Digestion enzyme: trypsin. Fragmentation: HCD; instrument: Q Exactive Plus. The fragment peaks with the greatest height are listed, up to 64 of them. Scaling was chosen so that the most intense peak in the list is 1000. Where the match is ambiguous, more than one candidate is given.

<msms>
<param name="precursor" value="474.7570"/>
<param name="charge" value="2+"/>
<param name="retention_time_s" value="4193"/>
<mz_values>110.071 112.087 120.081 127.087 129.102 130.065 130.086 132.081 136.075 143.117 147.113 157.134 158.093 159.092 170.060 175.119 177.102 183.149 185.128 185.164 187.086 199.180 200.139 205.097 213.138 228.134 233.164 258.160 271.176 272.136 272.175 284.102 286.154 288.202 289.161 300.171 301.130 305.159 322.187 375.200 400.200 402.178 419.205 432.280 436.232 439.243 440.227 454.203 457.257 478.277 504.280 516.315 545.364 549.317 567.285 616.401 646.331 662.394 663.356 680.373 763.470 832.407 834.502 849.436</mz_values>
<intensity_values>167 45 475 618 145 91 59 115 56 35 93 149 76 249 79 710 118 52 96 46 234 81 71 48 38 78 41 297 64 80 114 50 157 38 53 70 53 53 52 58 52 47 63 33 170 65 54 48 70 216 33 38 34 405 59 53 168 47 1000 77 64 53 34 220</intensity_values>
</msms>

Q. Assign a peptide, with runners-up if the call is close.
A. VWNLFNR (confident)

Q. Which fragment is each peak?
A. 175.119 is y(1); 289.161 is y(2); 436.232 is y(3); 549.317 is y(4); 663.356 is y(5); 849.436 is y(6); 286.154 is b(2); 400.200 is b(3); 158.093 is y(1)-17; 272.136 is y(2)-17; 419.205 is y(3)-17; 646.331 is y(5)-17; 832.407 is y(6)-17; 258.160 is a(2); 200.139 is int(NL-28); 228.134 is int(NL); 301.130 is int(WN); 375.200 is int(NLF); 112.087 is immonium R-17; 120.081 is immonium F; 159.092 is immonium W
Probably co-isolated: IAFAITAIK, 2+, precursor 474.30. Ions: 147.113 is y(1); 185.128 is b(2); 432.280 is y(4); 516.315 is b(5); 545.364 is y(5); 616.401 is y(6); 763.470 is y(7)